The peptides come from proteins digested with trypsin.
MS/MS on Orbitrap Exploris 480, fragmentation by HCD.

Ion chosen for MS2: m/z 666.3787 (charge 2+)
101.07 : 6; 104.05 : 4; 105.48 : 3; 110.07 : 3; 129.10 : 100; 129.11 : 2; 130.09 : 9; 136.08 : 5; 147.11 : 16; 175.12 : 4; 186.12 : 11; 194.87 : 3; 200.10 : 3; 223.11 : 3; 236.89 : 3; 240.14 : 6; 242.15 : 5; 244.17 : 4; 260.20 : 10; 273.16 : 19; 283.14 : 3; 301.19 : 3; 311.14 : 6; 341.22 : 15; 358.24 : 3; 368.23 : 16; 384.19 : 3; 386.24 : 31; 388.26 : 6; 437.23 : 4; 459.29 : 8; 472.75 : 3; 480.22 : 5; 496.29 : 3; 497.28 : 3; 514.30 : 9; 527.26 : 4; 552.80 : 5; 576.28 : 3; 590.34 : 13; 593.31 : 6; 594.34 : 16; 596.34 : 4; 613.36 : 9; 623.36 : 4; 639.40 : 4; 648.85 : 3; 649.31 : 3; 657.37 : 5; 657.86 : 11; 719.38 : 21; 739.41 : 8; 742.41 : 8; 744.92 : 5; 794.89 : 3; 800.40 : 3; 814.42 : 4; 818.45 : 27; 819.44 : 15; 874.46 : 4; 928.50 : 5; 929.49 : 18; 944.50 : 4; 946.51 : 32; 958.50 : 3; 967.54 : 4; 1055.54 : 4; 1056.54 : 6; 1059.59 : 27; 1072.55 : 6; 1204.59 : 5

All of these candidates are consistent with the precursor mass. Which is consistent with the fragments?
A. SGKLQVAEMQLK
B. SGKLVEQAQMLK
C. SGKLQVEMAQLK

Choice C, SGKLQVEMAQLK. Count the b and y ions that match: 15 for A, 10 for B and 19 for C.

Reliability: confident, 99%
Matched peaks:
y_1-18 129.10
y_8 946.51
b_4 386.24
y_9 1059.59
y_7 818.45
y_6 719.38
b_3 273.16
y_8-17 929.49
y_1 147.11
y_10^2+ 594.34
b_4-18 368.23
int LQV 341.22
y_5 590.34
int GK 186.12
p-17^2+ 657.86
y_2 260.20
b_5 514.30
b_6 613.36
y_1-17 130.09
y_4 459.29
b_7 742.41
imm. Q 101.07
y_3 388.26
b_10 1072.55
p-18^2+ 657.37
int LQ 242.15
y_8-18 928.50
b_8^2+ 437.23
b_9 944.50
b_10-17 1055.54
b_6-17 596.34
imm. M 104.05
b_5-17 497.28
int AQ 200.10
b_9^2+ 472.75
b_5-18 496.29